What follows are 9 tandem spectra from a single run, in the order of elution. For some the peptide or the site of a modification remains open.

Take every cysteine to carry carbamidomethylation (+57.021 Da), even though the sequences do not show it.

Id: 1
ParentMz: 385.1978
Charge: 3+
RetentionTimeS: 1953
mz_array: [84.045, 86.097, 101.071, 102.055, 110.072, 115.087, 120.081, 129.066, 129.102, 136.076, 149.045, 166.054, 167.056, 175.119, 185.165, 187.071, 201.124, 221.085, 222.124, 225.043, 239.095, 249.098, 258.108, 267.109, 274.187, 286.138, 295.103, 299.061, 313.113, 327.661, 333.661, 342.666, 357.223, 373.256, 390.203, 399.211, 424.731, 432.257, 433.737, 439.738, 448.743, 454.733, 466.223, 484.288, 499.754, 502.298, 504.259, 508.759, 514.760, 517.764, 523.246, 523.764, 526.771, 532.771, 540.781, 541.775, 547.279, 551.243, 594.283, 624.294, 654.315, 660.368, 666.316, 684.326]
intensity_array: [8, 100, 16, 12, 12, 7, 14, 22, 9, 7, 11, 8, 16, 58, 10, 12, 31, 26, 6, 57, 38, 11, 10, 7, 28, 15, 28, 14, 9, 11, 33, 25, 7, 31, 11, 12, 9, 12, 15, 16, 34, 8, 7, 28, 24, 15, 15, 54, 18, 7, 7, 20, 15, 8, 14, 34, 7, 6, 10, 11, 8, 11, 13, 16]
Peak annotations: nothing assigned
Peptide: no confident match

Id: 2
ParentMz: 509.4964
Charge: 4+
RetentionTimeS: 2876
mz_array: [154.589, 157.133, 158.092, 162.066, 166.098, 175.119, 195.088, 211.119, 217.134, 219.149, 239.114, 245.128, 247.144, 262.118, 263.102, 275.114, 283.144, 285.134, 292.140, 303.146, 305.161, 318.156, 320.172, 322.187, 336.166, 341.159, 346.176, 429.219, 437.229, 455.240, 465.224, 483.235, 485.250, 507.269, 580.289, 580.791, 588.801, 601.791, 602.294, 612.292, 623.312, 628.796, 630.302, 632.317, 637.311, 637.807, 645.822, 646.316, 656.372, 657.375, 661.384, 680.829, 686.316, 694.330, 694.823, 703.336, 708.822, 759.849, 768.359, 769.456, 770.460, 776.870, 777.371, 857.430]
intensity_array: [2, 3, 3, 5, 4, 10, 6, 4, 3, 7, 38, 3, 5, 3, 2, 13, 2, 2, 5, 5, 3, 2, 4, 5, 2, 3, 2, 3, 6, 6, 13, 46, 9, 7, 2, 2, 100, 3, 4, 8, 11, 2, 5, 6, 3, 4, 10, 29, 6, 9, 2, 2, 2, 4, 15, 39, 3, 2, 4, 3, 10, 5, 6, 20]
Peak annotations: nothing assigned
Peptide: no confident match

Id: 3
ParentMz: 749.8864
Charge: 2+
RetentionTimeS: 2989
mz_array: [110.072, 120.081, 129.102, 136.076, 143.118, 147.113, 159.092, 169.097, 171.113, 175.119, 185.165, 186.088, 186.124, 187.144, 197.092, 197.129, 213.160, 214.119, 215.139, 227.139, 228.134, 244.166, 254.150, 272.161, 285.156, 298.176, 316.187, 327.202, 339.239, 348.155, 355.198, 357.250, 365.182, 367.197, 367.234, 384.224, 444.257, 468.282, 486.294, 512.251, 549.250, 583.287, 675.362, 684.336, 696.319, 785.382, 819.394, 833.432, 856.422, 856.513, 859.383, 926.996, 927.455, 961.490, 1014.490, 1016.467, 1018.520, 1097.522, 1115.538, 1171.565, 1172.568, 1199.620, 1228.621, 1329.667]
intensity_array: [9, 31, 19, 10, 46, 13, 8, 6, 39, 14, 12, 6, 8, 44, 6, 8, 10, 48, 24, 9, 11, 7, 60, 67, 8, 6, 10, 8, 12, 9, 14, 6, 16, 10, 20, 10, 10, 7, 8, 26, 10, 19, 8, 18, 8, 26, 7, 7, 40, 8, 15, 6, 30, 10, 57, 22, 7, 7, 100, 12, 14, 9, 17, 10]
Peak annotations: nothing assigned
Peptide: unknown
Several fragments fit a peptide of similar m/z: VNLGVGVYFTDEGK (2+, m/z 749.38): y1+ at 147.113, b2+ at 214.119, b3+ at 327.202, b4+ at 384.224, y5+ at 549.250, y6+ at 696.319, y7+ at 859.383, y11+ at 1171.565

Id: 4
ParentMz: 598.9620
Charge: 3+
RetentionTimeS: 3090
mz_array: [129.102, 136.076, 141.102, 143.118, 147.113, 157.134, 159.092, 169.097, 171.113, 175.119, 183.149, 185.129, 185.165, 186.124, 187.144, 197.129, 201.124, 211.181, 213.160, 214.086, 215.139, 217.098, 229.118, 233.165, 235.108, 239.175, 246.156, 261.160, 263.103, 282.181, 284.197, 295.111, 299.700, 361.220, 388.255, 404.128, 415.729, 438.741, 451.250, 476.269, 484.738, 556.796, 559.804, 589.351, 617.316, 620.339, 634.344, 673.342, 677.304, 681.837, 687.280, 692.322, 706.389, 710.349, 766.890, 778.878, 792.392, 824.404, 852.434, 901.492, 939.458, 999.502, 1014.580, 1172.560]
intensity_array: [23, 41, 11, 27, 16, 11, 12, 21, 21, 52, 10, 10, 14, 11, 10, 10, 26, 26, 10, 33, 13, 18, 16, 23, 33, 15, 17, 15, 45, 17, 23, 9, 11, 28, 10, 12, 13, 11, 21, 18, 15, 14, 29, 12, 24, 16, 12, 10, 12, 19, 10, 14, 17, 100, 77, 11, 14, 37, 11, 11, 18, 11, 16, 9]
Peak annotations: y1+ at 175.119, a2+ at 235.108, b2+ at 263.103, y3+ at 361.220, y7++ at 438.741, y9++ at 559.804, y10++ at 617.316, y11++ at 681.837, y12++ at 710.349, y13++ at 766.890, y14++ at 824.404
Peptide: FDLGEDIEMLRDSVR 99%

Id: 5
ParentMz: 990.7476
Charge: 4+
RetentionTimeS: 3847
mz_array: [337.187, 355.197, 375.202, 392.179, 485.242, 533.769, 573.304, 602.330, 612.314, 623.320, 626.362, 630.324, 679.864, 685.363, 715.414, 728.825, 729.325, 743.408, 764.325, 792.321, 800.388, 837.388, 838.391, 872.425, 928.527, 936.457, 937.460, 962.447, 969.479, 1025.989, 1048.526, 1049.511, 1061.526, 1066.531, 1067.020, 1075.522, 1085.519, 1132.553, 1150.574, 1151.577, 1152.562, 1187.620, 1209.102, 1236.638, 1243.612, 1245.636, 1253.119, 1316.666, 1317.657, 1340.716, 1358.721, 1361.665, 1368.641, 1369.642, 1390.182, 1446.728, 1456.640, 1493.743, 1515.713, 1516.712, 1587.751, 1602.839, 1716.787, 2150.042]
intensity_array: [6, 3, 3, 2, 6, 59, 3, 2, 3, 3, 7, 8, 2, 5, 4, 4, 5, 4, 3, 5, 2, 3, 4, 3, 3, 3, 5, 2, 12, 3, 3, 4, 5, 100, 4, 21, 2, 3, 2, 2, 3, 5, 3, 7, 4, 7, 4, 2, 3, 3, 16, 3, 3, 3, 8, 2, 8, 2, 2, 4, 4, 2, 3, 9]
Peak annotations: nothing assigned
Peptide: not identified
Several fragments fit a peptide of similar m/z: EATSIHWHGIILPFEM[+15.9949]DGVPGISFAGIPPGQTFTYR (4+, m/z 990.25): y7+ at 872.425, b8+ at 962.447, y8+ at 969.479, y9+ at 1066.531, b10+ at 1132.553, y11+ at 1236.638, b11+ at 1245.636, b12+ at 1358.721, b14+ at 1602.839, b19+ at 2150.042

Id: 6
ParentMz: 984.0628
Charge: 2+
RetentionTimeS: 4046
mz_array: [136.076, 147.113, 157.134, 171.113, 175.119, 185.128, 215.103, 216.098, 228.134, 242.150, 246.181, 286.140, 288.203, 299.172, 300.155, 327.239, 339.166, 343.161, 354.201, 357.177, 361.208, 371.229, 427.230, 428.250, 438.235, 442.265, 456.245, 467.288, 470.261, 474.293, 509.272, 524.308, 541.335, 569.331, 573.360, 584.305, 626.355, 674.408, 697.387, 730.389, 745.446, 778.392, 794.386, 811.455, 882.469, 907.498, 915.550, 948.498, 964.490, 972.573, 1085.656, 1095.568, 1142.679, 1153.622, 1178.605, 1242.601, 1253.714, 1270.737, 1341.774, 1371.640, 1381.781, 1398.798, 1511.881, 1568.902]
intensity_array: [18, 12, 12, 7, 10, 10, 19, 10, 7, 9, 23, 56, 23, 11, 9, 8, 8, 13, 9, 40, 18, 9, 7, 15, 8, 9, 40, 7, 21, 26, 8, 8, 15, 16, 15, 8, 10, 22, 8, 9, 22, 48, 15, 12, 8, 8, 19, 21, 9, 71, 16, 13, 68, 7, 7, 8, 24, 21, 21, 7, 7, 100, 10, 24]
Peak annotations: y1+ at 147.113, internal AL-CO at 157.134, internal LG at 171.113, internal AL at 185.128, internal DV at 215.103, internal GIG at 228.134, internal ALG at 242.150, y2+ at 246.181, internal NAL at 299.172, y3+ at 361.208, b5-NH3+ at 438.235, y4+ at 474.293, y5+ at 573.360, y6+ at 674.408, y7+ at 745.446, y9+ at 915.550, y10+ at 972.573, y11+ at 1085.656, y12+ at 1142.679, y13-NH3+ at 1253.714, y13+ at 1270.737, y14+ at 1341.774, y15-NH3+ at 1381.781, y15+ at 1398.798, y16+ at 1511.881, y17+ at 1568.902
Peptide: VNALGIGAQGLGGLATVLDVK via the M+1 peak 90%

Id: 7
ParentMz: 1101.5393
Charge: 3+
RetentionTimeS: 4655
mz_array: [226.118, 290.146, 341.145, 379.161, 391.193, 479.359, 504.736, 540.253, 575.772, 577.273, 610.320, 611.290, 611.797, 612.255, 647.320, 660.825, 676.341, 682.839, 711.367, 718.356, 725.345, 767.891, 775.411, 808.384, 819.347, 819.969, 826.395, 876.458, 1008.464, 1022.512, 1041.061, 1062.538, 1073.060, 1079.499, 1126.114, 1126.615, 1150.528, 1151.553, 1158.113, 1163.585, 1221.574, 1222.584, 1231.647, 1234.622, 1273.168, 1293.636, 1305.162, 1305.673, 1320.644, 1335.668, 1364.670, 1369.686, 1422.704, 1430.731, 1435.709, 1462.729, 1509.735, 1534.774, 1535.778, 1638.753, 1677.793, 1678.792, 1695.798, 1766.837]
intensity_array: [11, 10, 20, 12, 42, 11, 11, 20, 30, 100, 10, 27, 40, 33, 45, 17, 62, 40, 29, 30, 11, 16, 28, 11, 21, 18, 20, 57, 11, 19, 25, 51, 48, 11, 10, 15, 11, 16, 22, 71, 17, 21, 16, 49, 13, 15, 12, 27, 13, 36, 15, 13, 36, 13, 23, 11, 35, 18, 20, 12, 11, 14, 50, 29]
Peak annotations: b3+ at 379.161, y15++ at 819.969, y19-CH4SO++ at 1041.061, y19++ at 1073.060, y21-CH4SO++ at 1126.114, y21-CH4SO++ iso1 at 1126.615, y21++ at 1158.113, y22++ at 1231.647, y23-CH4SO++ at 1273.168, y23++ at 1305.162, y23++ iso1 at 1305.673, y24++ at 1369.686, y25-CH4SO++ at 1430.731, y25++ at 1462.729
Peptide: NTYWEM[+15.9949]FGLPM[+15.9949]FDLRDAAGILLEINNAR 90%

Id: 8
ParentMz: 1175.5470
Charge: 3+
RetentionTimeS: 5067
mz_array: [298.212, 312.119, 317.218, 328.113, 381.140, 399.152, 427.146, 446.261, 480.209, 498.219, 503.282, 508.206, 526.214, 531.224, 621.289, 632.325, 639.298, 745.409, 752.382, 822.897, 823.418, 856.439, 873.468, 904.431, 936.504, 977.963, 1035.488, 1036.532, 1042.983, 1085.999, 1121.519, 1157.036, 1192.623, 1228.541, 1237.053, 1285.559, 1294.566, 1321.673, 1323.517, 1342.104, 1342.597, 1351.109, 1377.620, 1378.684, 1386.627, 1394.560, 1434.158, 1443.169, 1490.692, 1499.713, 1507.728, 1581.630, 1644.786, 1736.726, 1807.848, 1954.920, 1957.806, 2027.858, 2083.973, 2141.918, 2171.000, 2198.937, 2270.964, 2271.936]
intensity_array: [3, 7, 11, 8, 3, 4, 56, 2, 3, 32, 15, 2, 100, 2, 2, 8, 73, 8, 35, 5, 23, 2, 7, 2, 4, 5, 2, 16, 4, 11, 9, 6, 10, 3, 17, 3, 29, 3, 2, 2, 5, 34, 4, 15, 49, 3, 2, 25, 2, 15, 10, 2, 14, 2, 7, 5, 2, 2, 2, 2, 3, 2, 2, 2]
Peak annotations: nothing assigned
Peptide: no peptide assigned

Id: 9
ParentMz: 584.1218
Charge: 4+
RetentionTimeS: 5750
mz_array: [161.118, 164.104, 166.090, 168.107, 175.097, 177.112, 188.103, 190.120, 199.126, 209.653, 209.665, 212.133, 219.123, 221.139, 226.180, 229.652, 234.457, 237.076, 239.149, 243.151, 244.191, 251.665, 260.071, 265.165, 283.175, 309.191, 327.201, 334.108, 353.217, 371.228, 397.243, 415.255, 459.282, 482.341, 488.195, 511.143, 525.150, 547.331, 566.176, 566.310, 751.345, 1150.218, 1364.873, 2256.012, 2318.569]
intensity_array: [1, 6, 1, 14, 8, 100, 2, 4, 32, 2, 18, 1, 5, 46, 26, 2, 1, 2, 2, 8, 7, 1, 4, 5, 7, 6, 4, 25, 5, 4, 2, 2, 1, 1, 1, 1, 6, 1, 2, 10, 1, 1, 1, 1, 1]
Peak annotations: nothing assigned
Peptide: unidentified

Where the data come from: The sample was sourced from Cupriavidus necator H16. Proteins were proteolysed with trypsin. Fragmentation: HCD; instrument: Q Exactive HF.